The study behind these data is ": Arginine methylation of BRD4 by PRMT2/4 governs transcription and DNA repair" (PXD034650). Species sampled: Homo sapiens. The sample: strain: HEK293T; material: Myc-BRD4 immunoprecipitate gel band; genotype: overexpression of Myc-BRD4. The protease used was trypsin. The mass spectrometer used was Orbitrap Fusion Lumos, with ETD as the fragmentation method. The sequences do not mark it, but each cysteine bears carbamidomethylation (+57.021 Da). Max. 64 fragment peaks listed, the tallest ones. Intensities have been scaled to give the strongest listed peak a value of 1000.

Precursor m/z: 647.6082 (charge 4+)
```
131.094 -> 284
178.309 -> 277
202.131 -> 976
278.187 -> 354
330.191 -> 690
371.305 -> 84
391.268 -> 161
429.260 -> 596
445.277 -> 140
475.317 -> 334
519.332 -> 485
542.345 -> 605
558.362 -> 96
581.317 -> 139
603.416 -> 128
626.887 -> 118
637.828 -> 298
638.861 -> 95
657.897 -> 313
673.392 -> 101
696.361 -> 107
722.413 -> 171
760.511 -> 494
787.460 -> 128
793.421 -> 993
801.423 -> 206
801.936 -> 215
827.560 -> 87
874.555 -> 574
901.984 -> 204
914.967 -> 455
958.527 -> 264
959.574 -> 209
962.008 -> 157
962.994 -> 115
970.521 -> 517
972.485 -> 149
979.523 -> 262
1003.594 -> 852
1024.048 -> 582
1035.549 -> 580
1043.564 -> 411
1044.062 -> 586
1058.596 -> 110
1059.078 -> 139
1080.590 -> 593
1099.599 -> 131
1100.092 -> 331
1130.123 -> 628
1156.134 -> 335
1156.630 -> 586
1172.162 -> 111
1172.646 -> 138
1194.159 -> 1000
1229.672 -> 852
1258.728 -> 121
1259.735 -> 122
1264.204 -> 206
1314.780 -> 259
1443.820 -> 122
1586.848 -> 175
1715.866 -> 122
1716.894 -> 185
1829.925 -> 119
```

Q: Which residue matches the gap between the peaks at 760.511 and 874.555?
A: Measured gap 114.044 versus residue mass 114.043: a match to asparagine (N).

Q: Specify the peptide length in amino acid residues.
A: It has 22 residues.

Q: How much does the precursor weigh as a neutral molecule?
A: That works out to 2586.404 Da: (m/z − 1.00728) × 4.

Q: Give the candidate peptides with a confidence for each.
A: LFLQKINELPTEETEIMIVQAK [high]

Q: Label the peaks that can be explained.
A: z(1) (131.094); z(2) (202.131); c(2) (278.187); z(3) (330.191); c(3) (391.268); z(4) (429.260); y(4) (445.277); c(4) (519.332); z(5) (542.345); y(5) (558.362); z(11)++ (637.828); c(11)++ (657.897); z(6) (673.392); c(12)++ (722.413); c(6) (760.511); z(14)++ (793.421); c(7) (874.555); c(15)++ (901.984); z(16)++ (914.967); c(16)++ (958.527); c(8) (1003.594); c(17)++ (1024.048); z(18)++ (1035.549); c(18)++ (1080.590); z(19)++ (1099.599); z(19)++ M+1 (1100.092); c(19)++ (1130.123); z(20)++ (1156.134); z(20)++ M+1 (1156.630); c(20)++ (1194.159); c(21)++ (1229.672); c(11) (1314.780); c(12) (1443.820); z(14)+H (1586.848); z(16)+H (1829.925)

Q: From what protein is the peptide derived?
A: Bromodomain-containing protein 4 (BRD4, O60885), residues 156 to 177.

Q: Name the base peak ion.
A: The annotation at m/z 1194.159 is c(20)++, which stands for the first 20 residues (LFLQKINELPTEETEIMIVQ), charge 2+.

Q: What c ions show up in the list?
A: c2, c3, c4, c6, c7, c8, c11, c12, c15, c16, c17, c18, c19, c20 and c21.